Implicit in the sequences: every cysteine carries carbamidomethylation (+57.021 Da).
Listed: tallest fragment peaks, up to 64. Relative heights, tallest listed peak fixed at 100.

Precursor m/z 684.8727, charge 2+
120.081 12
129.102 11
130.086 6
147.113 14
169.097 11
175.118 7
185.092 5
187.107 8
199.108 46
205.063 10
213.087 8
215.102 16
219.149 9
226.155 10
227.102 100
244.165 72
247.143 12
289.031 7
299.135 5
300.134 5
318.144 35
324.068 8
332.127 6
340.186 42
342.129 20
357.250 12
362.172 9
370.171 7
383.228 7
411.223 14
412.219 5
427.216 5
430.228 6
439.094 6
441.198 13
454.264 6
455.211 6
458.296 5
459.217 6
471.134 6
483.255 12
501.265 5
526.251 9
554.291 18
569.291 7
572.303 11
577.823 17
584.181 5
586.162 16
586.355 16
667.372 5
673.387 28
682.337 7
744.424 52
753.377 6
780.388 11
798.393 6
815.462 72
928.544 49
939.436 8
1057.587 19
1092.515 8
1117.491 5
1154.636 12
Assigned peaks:
129.102	y(1)-H2O
130.086	y(1)-NH3
147.113	y(1)
185.092	DP-CO internal
187.107	a(2)
199.108	PE-CO internal
213.087	DP internal
215.102	b(2)
226.155	y(2)-H2O
227.102	PE internal
244.165	y(2)
340.186	PEL internal
342.129	DPE internal
357.250	y(3)
383.228	ATLP internal
411.223	PELA internal
441.198	b(4)
455.211	DPEL internal
458.296	y(4)
569.291	PELAAS internal
577.823	y(12) 2+
586.355	y(6)
673.387	y(7)
744.424	y(8)
815.462	y(9)
928.544	y(10)
1057.587	y(11)
1154.636	y(12)
Putative IDs:
1. VDPELAASGATLPK	0.99
Modifications: none | Precursor mass error: +0.9 ppm | Bond coverage: 11 of 13 | From protein: Ubiquitin carboxyl-terminal hydrolase 7 (USP7, Q93009) | Precursor neutral mass: 1367.731 Da | Order taken from the database: V1-D2, G9-A10

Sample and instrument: Species sampled: Homo sapiens. Sample conditions: clinical group: histologically normal; time: adult; material: B cells; extract: basic reversed-phase peptide fractionation; method: basic reversed-phase fractionation, LTQ Orbitrap Elite; fraction: 02. Fragmentation by HCD.